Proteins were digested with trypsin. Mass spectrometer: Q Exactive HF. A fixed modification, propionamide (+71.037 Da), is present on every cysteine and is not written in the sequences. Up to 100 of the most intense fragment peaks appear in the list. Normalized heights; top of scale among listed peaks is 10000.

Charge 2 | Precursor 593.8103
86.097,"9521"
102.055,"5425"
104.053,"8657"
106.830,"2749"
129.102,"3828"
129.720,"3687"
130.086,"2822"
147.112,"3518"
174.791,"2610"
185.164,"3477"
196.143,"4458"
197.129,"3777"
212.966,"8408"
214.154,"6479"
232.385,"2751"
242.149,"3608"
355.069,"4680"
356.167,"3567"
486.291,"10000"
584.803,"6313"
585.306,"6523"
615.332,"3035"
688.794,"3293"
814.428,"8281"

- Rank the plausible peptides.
  QLMAQEPLEK, probability 99%

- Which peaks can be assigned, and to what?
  [(86.097, "L/I immonium"), (102.055, "E immonium"), (104.053, "M immonium"), (129.102, "y(1)-H2O"), (130.086, "y(1)-NH3"), (147.112, "y(1)"), (214.154, "a(2)"), (242.149, "b(2)"), (356.167, "b(3)-NH3"), (486.291, "y(4)"), (584.803, "precursor-H2O++"), (585.306, "precursor-H2O++ isotope"), (615.332, "y(5)"), (814.428, "y(7)")]

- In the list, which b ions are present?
  b2.

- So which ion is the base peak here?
  The ion at m/z 486.291 is y(4), corresponding to the last 4 residues (PLEK), charge 1+.

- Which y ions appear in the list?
  y1, y4, y5 and y7.